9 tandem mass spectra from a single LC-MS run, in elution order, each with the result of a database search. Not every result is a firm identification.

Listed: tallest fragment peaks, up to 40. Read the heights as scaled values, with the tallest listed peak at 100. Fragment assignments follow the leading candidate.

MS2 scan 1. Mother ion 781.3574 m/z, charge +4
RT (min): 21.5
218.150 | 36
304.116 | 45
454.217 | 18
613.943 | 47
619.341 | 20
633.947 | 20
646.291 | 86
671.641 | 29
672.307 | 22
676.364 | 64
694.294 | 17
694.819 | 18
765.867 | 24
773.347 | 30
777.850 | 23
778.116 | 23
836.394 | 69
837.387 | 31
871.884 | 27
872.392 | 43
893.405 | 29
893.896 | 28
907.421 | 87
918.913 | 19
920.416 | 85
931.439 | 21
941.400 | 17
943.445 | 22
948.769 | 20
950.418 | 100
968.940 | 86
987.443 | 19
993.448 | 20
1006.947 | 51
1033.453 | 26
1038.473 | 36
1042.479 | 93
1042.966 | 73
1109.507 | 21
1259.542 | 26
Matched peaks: 218.150 is y2, 619.341 is y7, 676.364 is y8, 836.394 is y9, 454.217 is y10^2, 1038.473 is y11, 1109.507 is y12, 950.418 is b18^2, 633.947 is b18^3, 671.641 is b19^3, 1042.479 is b20^2, 304.116 is internal-SSE
Peptide call: MGTLQHSSSSERP[Oxidation]GQGENLAMAC[Carbamidomethyl]GSGGLSAK isolated at M+1
P(correct): 55%
Alternatives: M[Oxidation]GTLQHSSSSERPGQGENLAMAC[Carbamidomethyl]GSGGLSAK isolated at M+1 - 35%

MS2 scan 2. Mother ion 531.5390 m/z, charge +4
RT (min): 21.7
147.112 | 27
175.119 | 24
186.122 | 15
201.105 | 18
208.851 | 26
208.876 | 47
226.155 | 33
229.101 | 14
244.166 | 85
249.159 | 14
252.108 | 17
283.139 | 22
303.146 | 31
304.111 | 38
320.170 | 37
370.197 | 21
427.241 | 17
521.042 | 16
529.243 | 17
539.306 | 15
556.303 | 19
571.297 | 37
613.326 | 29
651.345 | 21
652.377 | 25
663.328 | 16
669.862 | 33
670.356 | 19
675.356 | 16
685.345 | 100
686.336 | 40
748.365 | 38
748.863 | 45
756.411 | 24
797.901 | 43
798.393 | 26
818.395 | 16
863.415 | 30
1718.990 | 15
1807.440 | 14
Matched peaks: 147.112 is y1, 244.166 is y2, 556.303 is y9^2, 613.326 is y10^2, 669.862 is y11^2, 320.170 is b2, 571.297 is b5, 685.345 is b6, 226.155 is y2-H2O, 303.146 is b2-NH3
Peptide call: YRPPGNVINHFQNNVKPK isolated at M+1
P(correct): 90%
Molecular formula: C96H148N30O25

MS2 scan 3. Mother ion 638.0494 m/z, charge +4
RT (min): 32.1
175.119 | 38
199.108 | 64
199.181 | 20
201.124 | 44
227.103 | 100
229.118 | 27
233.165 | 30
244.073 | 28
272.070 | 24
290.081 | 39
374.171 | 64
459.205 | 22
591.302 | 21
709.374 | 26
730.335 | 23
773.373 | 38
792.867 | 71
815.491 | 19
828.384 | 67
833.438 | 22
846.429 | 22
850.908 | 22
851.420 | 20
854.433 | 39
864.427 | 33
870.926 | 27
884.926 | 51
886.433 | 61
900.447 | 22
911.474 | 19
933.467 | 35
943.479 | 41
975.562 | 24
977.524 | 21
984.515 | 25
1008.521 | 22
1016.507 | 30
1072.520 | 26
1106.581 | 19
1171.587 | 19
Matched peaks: 175.119 is y1, 773.373 is y6, 943.479 is y8, 1072.520 is y9, 730.335 is y12^2, 850.908 is y14^2, 886.433 is y15^2, 1016.507 is y17^2, 290.081 is b2, 709.374 is y6-CH4SO, 854.433 is y7-H2O, 1008.521 is y9-CH4SO, 1171.587 is y10-CH4SO, 272.070 is b2-H2O, 374.171 is internal-PEF
Peptide call: EC[Carbamidomethyl]PEFIALQSHYEAVSNLHM[Oxidation]R isolated at M+2
P(correct): 98%
Molecular formula: C110H167N31O35S2

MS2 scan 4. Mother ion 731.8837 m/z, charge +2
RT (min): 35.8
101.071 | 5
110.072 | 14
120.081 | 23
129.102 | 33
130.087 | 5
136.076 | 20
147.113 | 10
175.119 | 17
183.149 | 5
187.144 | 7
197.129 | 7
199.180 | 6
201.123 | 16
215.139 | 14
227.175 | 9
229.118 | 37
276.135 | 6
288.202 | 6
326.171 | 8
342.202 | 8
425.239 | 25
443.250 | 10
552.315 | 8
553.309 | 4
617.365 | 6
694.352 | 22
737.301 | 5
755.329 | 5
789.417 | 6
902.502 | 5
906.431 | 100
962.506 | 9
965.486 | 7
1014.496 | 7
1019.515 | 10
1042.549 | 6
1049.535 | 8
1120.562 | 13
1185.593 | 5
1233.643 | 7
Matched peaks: 175.119 is y1, 694.352 is y5, 906.431 is y7, 1019.515 is y8, 1120.562 is y9, 1233.643 is y10, 229.118 is b2, 342.202 is b3, 443.250 is b4, 425.239 is b4-H2O, 201.123 is a2, 187.144 is internal-LT-CO, 197.129 is internal-LT-H2O, 215.139 is internal-LT, 326.171 is internal-IPD, 136.076 is imm Y
Peptide call: VELTIPDYNLER isolated at M+1
P(correct): 99%
Molecular formula: C65H104N16O22

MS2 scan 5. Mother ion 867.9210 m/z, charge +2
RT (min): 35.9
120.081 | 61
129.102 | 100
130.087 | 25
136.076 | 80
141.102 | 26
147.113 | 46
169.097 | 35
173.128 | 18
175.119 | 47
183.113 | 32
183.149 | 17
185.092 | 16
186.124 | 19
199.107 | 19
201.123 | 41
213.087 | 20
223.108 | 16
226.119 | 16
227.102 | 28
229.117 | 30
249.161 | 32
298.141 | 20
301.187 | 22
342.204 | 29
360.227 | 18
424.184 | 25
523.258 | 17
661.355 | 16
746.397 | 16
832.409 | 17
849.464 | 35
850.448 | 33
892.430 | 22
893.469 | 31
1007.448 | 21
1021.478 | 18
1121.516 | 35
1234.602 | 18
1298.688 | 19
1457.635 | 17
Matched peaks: 147.113 is y1, 360.227 is y4, 1121.516 is y11, 1234.602 is y12, 169.097 is b2, 298.141 is b3, 129.102 is y1-H2O, 130.087 is y1-NH3, 201.123 is y2-NH3, 141.102 is a2
Peptide call: APETTIDEMESAVAAAK isolated at M+1
P(correct): 90%
Molecular formula: C72H120N18O29S

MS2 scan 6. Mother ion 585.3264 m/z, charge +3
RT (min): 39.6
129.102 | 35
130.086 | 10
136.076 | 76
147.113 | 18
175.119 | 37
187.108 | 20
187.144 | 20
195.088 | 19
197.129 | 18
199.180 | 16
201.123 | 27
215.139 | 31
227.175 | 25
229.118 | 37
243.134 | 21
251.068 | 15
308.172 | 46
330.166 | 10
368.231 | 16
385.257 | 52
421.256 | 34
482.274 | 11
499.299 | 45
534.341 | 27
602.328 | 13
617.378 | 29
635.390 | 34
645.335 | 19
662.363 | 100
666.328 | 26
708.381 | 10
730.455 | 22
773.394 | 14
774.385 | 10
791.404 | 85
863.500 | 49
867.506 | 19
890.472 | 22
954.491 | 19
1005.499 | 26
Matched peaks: 175.119 is y1, 385.257 is y3, 499.299 is y4, 662.363 is y5, 791.404 is y6, 890.472 is y7, 1005.499 is y8, 195.088 is b2, 308.172 is b3, 421.256 is b4, 534.341 is b5, 635.390 is b6, 863.500 is b8, 368.231 is y3-NH3, 482.274 is y4-NH3, 645.335 is y5-NH3, 773.394 is y6-H2O, 774.385 is y6-NH3, 617.378 is b6-H2O, 730.455 is b7-H2O, 187.144 is internal-LT-CO, 197.129 is internal-LT-H2O, 199.180 is internal-LI-CO, 201.123 is internal-LD-CO, 215.139 is internal-LT, 227.175 is internal-LI, 229.118 is internal-LD, 330.166 is internal-TLD, 136.076 is imm Y
Peptide call: GHLILTLDVEYNPIR isolated at M+1
P(correct): 99%
Molecular formula: C80H129N21O23

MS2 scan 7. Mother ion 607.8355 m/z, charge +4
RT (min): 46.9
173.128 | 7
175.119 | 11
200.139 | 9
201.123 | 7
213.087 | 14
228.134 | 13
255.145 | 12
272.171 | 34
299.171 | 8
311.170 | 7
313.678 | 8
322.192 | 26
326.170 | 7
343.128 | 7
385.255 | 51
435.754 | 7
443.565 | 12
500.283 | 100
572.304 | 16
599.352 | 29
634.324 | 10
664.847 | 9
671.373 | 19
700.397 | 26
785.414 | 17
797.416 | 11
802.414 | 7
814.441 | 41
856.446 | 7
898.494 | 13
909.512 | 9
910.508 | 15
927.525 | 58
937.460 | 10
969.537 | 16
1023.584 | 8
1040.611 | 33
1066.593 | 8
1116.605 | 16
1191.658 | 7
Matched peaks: none made
Peptide call: unassigned

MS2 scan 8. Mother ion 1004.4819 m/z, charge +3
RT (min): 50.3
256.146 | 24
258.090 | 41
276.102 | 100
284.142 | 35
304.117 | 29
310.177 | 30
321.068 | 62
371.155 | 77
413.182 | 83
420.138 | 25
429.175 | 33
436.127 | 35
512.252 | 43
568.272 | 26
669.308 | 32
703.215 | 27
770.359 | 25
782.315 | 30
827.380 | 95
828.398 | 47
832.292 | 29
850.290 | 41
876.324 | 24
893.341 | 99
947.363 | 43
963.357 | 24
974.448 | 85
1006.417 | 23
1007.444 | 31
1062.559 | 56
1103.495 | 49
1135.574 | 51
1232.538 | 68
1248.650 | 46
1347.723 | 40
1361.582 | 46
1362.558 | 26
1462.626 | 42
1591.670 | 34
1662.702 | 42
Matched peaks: 310.177 is y2, 669.308 is y5, 770.359 is y6, 827.380 is y7, 974.448 is y8, 1103.495 is y9, 1232.538 is y10, 1361.582 is y11, 1462.626 is y12, 1591.670 is y13, 1662.702 is y14, 1135.574 is b10, 1248.650 is b11, 1347.723 is b12
Peptide call: LKTAYDDLTNLVAETEEEFGTTEEYK isolated at M+2
P(correct): 99%
Molecular formula: C132H201N29O51

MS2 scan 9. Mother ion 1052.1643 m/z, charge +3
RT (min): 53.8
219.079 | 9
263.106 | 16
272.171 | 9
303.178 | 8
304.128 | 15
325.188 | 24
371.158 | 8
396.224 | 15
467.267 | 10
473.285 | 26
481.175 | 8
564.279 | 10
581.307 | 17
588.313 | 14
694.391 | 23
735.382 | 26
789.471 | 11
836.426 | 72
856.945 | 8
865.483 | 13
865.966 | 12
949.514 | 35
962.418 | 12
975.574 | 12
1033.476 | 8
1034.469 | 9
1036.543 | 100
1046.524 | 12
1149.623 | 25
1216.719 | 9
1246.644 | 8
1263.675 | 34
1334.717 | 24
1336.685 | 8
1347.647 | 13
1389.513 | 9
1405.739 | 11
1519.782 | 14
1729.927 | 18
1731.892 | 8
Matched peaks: 303.178 is y2, 473.285 is y4, 588.313 is y5, 735.382 is y6, 836.426 is y7, 949.514 is y8, 1036.543 is y9, 1149.623 is y10, 1263.675 is y11, 1334.717 is y12, 1405.739 is y13, 1519.782 is y14, 1729.927 is y16, 1246.644 is y11-NH3, 856.945 is y16-NH3^2, 263.106 is internal-FD, 325.188 is internal-PIN, 396.224 is internal-PINA, 581.307 is internal-PINAAN
Peptide call: SM[Oxidation]FNFDDYADTVPINAANLSITFDAVQR isolated at M+3
P(correct): 80%
Alternatives: none of these - 20%

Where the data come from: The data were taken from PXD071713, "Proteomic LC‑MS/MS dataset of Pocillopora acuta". The sample was taken from Pocillopora acuta. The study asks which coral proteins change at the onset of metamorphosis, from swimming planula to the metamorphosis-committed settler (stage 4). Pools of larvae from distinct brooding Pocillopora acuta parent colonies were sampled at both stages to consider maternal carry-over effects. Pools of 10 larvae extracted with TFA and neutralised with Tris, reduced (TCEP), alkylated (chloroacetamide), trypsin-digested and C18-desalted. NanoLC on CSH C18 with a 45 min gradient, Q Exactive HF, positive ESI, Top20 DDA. The sample: material: whole larvae (pool of 10); time: stage 4 settler. Digestion enzyme: trypsin. The fragmentation method was HCD, and the measurements were made on Q Exactive HF.